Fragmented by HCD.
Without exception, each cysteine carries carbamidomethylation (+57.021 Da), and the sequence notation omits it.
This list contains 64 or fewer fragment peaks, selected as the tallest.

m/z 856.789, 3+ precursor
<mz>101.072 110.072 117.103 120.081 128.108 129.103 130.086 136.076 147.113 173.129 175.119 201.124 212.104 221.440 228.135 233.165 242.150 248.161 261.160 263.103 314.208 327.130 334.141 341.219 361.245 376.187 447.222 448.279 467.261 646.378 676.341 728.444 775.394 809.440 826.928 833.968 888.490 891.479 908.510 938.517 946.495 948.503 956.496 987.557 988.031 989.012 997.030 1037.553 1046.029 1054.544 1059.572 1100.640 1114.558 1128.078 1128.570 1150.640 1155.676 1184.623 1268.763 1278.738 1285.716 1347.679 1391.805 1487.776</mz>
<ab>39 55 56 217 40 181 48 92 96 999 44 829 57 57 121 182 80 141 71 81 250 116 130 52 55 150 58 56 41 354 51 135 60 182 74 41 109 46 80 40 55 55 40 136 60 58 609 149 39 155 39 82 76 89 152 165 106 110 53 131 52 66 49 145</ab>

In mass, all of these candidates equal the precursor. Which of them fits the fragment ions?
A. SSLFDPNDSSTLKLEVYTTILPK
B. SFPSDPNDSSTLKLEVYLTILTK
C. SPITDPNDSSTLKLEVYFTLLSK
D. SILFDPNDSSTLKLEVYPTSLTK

Answer: D

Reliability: near certain, 99%
Peak labels: 120.081 imm F, 129.103 y1-H2O, 130.086 y1-NH3, 136.076 imm Y, 147.113 y1, 173.129 a2, 201.124 b2, 212.104 internal PN, 233.165 internal LF-CO, 248.161 y2, 261.160 internal LF, 263.103 internal FD, 314.208 b3, 327.130 internal DPN, 361.245 y3, 376.187 internal LFD, 448.279 y4, 646.378 y6, 809.440 y7, 833.968 y15²⁺, 891.479 y16²⁺, 908.510 y8, 948.503 y17²⁺, 988.031 y18-H2O²⁺, 997.030 y18²⁺, 1037.553 y9, 1046.029 y19-NH3²⁺, 1054.544 y19²⁺, 1128.078 y20²⁺, 1128.570 y20²⁺ 13C, 1150.640 y10, 1184.623 y21²⁺, 1278.738 y11, 1391.805 y12